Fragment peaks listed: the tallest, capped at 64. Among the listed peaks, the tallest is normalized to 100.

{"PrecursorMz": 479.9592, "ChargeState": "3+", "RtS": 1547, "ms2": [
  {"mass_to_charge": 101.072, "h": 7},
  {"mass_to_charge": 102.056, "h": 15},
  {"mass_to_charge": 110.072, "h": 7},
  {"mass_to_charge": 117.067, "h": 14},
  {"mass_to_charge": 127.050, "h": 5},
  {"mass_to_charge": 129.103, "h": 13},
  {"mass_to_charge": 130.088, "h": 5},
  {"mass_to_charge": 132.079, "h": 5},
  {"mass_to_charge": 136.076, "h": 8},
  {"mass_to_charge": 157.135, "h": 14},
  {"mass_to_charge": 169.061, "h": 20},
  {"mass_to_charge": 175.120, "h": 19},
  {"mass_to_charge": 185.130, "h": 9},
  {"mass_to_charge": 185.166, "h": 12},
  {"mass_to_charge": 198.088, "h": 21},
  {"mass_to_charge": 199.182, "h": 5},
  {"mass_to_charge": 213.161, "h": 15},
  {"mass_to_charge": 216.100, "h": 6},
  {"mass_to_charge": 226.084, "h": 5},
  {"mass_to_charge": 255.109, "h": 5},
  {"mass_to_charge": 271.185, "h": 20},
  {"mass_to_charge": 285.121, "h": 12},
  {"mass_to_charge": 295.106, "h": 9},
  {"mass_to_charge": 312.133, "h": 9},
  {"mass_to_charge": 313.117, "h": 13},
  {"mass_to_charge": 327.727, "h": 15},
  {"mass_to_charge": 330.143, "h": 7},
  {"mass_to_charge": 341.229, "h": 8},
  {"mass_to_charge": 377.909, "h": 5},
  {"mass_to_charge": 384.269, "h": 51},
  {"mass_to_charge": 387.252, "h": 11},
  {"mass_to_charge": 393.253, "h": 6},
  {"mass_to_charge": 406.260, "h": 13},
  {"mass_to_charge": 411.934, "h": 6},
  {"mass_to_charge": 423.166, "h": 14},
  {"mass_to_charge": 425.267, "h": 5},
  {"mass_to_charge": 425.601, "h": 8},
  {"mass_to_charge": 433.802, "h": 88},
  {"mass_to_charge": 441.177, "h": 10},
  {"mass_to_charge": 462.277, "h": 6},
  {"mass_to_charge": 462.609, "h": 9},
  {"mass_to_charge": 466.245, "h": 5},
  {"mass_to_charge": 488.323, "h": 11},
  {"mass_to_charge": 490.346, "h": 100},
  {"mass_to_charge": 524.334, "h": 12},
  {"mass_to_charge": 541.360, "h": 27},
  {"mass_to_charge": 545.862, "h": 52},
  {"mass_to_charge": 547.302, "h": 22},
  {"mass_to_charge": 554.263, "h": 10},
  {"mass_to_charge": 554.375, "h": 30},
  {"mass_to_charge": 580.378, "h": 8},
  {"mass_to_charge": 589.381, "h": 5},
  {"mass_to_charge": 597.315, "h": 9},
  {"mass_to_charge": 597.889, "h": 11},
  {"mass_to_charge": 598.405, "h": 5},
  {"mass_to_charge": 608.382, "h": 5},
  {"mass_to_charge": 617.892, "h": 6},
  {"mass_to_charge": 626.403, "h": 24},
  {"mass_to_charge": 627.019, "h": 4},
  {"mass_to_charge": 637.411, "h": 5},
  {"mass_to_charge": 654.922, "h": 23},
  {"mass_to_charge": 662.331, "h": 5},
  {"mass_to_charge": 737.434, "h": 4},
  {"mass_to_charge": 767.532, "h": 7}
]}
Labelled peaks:
y1 +R: 175.120
y4 +PLR: 541.360
y4++: 271.185
y5++ +L: 327.727
y6 +L: 767.532
y6++: 384.269
y7++ +V: 433.802
y8++ +L: 490.346
y9++ +Q: 554.375
y10++ +S: 597.889
y11++ +G: 626.403
y4-NH3: 524.334
y5-NH3: 637.411
y9-NH3++: 545.862
y10-NH3++: 589.381
y11-NH3++: 617.892
b2-H2O: 169.061
b3-H2O: 226.084
b4-H2O: 313.117
b5-H2O: 441.177
b6-H2O: 554.263
a1: 102.056
a3: 216.100
int(LV-CO): 185.166
int(LV): 213.161
int(GGSQ): 330.143
imm(Q): 101.072
Peptide matches:
- EGGSQLVLLPLRR 99%
Modified residues: none
Calculated mass: 1436.8463 Da
Precursor mass error: +6.5 ppm
Intensity explained: 64%
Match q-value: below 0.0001
Protein: AIR synthase related protein, C-terminal domain (DEACI_1918, A0A8S0WNE0)
Order not shown by the fragments: E1-G2, P10-R12

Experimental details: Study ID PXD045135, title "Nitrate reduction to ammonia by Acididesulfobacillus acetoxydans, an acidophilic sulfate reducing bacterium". The biological material was derived from Acididesulfobacillus acetoxydans. Conditions of this sample: strain: DSM 29876; material: cells; medium: anoxic basal medium with glycerol and yeast extract; time: mid-exponential phase; treatment: nitrate as electron acceptor (20 mM nitrate). Cleaved with trypsin. Spectra from Orbitrap Exploris 480, fragmentation method HCD.